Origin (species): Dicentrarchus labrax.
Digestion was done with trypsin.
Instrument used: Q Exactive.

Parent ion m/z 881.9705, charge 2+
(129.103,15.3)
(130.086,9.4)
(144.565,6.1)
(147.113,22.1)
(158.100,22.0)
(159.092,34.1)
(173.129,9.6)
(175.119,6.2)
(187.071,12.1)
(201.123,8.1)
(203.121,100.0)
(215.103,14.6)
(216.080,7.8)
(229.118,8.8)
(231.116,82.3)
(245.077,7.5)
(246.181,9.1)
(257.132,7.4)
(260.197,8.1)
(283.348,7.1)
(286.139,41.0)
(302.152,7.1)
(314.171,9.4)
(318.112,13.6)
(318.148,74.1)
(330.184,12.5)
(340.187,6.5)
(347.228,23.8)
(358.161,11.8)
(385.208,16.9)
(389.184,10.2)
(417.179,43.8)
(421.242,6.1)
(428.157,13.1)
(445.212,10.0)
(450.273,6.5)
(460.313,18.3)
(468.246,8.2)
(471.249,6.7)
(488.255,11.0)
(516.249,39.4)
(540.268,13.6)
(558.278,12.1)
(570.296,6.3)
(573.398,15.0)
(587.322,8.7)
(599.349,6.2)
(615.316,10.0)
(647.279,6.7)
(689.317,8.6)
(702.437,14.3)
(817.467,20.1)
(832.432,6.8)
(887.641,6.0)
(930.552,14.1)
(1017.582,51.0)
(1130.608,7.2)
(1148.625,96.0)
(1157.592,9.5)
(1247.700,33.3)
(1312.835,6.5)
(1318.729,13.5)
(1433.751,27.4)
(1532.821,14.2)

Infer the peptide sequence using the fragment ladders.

The precursor sits at m/z 881.9705 with charge 2+, so the neutral mass is 1761.926 Da.

y-ion series, C-terminus onward, starting at 19.018 (water plus a proton):
y1 147.113: +128.095 = K
y2 260.197: +113.084 = L/I
y3 347.228: +87.031 = S
y4 460.313: +113.085 = L/I
y5 573.398: +113.085 = L/I
y6 702.437: +129.039 = E
y7 817.467: +115.030 = D
y8 930.552: +113.085 = L/I
y9 1017.582: +87.030 = S
y10 1148.625: +131.043 = M
y11 1247.700: +99.075 = V
y12 1318.729: +71.029 = A
y13 1433.751: +115.022 = D
y14 1532.821: +99.070 = V
Gap from the last y ion to MH+: 230.11 = a mass that would fit M + V

From the N-terminus, the b series, with one proton (1.007) as its origin:
b2 231.116: +230.109 = a mass that would fit E + T, or M + V
b3 330.184: +99.068 = V
b4 445.212: +115.028 = D
b5 516.249: +71.037 = A
b6 615.316: +99.067 = V

These singly charged ions give only part of the sequence: {230.109}VDAVMSLDELLSLK. L stands for leucine or isoleucine, which have the same mass.

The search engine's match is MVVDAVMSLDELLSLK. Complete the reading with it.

MV accounts for the 230.109 gap (calc. 230.109).
The peptide's calculated mass is 1761.926 Da.

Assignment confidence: 0.99
Assigned peaks:
y1+: 147.113
y2+: 260.197
y3+: 347.228
y4+: 460.313
y5+: 573.398
y6+: 702.437
y7+: 817.467
y8+: 930.552
y9+: 1017.582
y10+: 1148.625
y11+: 1247.700
y12+: 1318.729
y13+: 1433.751
y14+: 1532.821
b2+: 231.116
b3+: 330.184
b4+: 445.212
b5+: 516.249
b6+: 615.316
y1-H2O+: 129.103
y1-NH3+: 130.086
y10-H2O+: 1130.608
a2+: 203.121
a5+: 488.255
a6+: 587.322
internal SL-CO: 173.129
internal DA: 187.071
internal SL: 201.123
internal VD: 215.103
internal LD: 229.118
internal DE: 245.077
internal VDA: 286.139
internal AVM: 302.152
internal VVD: 314.171
internal VMS: 318.148
internal LDE: 358.161
internal VVDA: 385.208
internal AVMS: 389.184
internal DAVM: 417.179